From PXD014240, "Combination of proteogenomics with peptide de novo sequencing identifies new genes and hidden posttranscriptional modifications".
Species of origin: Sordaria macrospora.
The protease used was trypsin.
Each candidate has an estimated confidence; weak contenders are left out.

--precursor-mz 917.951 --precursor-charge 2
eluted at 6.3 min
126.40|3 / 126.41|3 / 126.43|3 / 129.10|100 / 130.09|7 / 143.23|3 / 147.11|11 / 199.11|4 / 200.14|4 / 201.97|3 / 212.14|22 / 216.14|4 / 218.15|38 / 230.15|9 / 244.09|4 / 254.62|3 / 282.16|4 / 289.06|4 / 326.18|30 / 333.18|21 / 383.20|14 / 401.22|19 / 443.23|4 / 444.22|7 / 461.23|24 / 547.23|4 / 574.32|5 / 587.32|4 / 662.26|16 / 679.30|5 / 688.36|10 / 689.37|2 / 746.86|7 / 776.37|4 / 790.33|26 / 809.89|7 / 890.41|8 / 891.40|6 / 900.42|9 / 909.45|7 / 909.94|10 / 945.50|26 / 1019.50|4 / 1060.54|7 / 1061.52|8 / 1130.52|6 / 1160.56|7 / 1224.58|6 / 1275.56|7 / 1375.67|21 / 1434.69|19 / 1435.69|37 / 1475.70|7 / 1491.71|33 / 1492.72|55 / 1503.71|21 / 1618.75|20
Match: GGTKGPNYDKENIQDAK, 99%
PTMs: none
Chemical formula: C77H123N23O29
Theoretical neutral mass: 1833.8857 Da
Explained intensity: 60%
Cleavages seen: 10 of 16
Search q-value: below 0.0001
From protein: Phospho-2-dehydro-3-deoxyheptonate aldolase (SMACR_03269, A0A8S9A1B4)
Location: 241-257
Organism: Sordaria macrospora
Peaks accounted for: 147.11 [y1], 218.15 [y2], 333.18 [y3], 461.23 [y4], 574.32 [y5], 688.36 [y6], 945.50 [y8], 1060.54 [y9], 1434.69 [y12], 1491.71 [y13], 401.22 [b5], 890.41 [b9], 129.10 [y1-H2O], 130.09 [y1-NH3], 200.14 [y2-H2O], 443.23 [y4-H2O], 444.22 [y4-NH3], 326.18 [b4-H2O], 383.20 [b5-H2O], 1130.52 [b11-NH3], 909.45 [precursor-NH3++], 1492.72 [y13 isotope]